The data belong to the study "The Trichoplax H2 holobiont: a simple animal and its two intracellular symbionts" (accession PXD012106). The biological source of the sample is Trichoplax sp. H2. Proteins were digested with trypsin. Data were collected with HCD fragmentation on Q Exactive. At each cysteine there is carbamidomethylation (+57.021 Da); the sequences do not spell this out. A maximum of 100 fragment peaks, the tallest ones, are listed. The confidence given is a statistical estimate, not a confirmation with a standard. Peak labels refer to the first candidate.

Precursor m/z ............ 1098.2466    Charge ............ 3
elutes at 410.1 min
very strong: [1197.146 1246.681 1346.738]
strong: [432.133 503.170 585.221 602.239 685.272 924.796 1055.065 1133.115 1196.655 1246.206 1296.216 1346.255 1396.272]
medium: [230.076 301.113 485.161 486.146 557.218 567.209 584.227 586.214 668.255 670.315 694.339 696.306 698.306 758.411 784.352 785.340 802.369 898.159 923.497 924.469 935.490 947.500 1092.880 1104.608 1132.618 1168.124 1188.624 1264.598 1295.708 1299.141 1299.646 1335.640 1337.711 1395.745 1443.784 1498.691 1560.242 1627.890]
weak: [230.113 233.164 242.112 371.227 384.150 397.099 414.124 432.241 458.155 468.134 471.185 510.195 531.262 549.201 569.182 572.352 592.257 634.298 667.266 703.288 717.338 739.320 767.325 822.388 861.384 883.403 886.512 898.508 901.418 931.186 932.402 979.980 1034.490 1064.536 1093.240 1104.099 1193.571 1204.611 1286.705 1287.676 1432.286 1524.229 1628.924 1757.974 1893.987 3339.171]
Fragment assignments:
572.35 → y5
758.41 → y7
886.51 → y8
1443.78 → y14
1627.89 → y16
1893.99 → y18
947.50 → y18++
1104.10 → y21++
1132.62 → y22++
1168.12 → y23++
1196.66 → y24++
1246.21 → y25++
1295.71 → y26++
1346.26 → y27++
1395.75 → y28++
432.13 → b4
503.17 → b5
602.24 → b6
703.29 → b7
802.37 → b8
901.42 → b9
1286.71 → y26-H2O++
1337.71 → y27-NH3++
414.12 → b4-H2O
485.16 → b5-H2O
486.15 → b5-NH3
584.23 → b6-H2O
585.22 → b6-NH3
685.27 → b7-H2O
784.35 → b8-H2O
785.34 → b8-NH3
883.40 → b9-H2O
1287.68 → b27-H2O++
230.11 → internal-SAA
301.11 → internal-NDA
371.23 → internal-AVTV
1104.61 → y21++ iso1
Putative peptide: SDNDAVTVVGAGVTLHEAISAANTLKGEGINIR (prob. 0.90)
Mods: none
Molecular formula: C139H234N42O50
Monoisotopic mass: 3291.7059 Da
Backbone bonds with an ion: 15 of 32
Order not shown by the fragments: S1-D4, V13-L15, H16-E17, A18-I19, S20-L25, G27-E28, G29-R33